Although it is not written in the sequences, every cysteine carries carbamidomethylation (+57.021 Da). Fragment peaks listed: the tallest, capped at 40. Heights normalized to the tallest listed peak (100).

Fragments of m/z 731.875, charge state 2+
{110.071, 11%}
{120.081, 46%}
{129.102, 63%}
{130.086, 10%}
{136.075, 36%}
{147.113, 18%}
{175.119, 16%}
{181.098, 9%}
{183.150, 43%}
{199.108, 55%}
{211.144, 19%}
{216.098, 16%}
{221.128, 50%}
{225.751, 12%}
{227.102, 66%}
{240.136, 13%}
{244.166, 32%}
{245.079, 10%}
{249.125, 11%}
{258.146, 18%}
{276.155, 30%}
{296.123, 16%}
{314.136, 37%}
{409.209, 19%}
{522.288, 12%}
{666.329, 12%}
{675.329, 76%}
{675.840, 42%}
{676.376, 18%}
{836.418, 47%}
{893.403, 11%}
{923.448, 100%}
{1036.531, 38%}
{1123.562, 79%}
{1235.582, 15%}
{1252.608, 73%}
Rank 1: LPESLSGQEFVEK (0.99)
Calculated mass: 1461.7351 Da
Intensity explained: 76%
Protein's organism: Solanum lycopersicum
Observed mass: 1461.735 Da
Residues whose order the peaks leave open: G7-E9, F10-V11
Explained peaks: 147.113 -> y1 | 276.155 -> y2 | 522.288 -> y4 | 836.418 -> y7 | 923.448 -> y8 | 1036.531 -> y9 | 1123.562 -> y10 | 1252.608 -> y11 | 675.329 -> y12²⁺ | 211.144 -> b2 | 129.102 -> y1-H2O | 130.086 -> y1-NH3 | 258.146 -> y2-H2O | 1235.582 -> y11-NH3 | 666.329 -> y12-H2O²⁺ | 409.209 -> b4-H2O | 183.150 -> a2 | 199.108 -> PE-CO internal | 227.102 -> PE internal | 296.123 -> PES-H2O internal | 314.136 -> PES internal | 120.081 -> F immonium

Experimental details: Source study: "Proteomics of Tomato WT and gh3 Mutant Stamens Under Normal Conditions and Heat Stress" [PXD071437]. Sample source (organism): Solanum lycopersicum. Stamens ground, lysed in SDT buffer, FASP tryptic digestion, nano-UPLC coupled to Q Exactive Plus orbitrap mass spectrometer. Conditions of this sample: strain: Micro-Tom; material: stamens from 10 mm floral buds. The protease used was trypsin.